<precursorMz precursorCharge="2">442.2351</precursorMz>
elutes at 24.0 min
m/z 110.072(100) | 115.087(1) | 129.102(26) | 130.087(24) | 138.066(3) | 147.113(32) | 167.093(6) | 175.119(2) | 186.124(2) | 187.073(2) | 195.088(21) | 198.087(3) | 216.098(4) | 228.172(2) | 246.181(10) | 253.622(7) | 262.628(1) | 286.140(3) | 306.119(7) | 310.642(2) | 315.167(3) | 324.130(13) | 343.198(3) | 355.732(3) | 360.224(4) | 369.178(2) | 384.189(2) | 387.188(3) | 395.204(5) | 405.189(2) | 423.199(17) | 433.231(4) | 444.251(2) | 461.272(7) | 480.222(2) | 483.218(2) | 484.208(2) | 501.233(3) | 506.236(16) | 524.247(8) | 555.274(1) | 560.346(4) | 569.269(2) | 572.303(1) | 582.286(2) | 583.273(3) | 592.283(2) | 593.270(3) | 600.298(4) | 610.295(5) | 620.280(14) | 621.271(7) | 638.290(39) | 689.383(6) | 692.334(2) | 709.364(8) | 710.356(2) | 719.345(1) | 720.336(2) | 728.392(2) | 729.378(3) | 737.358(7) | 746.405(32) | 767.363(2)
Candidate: HGEVTNVK
ID confidence: 99%
Modifications: none; Molecular formula: C37H62N12O13; Calculated monoisotopic mass: 882.4559 Da; Intensity explained: 89%; Cleavages seen: 7 of 7; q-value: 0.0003; Residues whose order the peaks leave open: none
Fragment matches: 110.072 immonium H | 638.290 b(6)+ | 147.113 y(1)+ | 746.405 y(7)+ | 129.102 y(1)-H2O+ | 130.087 y(1)-NH3+ | 195.088 b(2)+ | 423.199 b(4)+ | 506.236 b(5)-H2O+ | 620.280 b(6)-H2O+ | 324.130 b(3)+ | 246.181 y(2)+ | 709.364 a(7)+ | 524.247 b(5)+ | 253.622 b(5)-H2O++ | 461.272 y(4)+ | 306.119 b(3)-H2O+ | 737.358 b(7)+ | 167.093 a(2)+ | 689.383 y(6)+ | 395.204 a(4)+ | 610.295 a(6)+ | 360.224 y(3)+ | 216.098 internal-TN | 560.346 y(5)+ | 433.231 p-H2O++ | 286.140 internal-GEV | 343.198 y(3)-NH3+ | 315.167 internal-VTN | 198.087 internal-TN-H2O | 387.188 internal-GEVT | 729.378 y(7)-NH3+ | 720.336 b(7)-NH3+ | 310.642 b(6)-H2O++ | 405.189 b(4)-H2O+ | 187.073 internal-GE | 228.172 y(2)-H2O+ | 728.392 y(7)-H2O+ | 719.345 b(7)-H2O+ | 262.628 b(5)++

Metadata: Protein digestion was performed with trypsin. The fragmentation method was HCD, and the measurements were made on Q Exactive.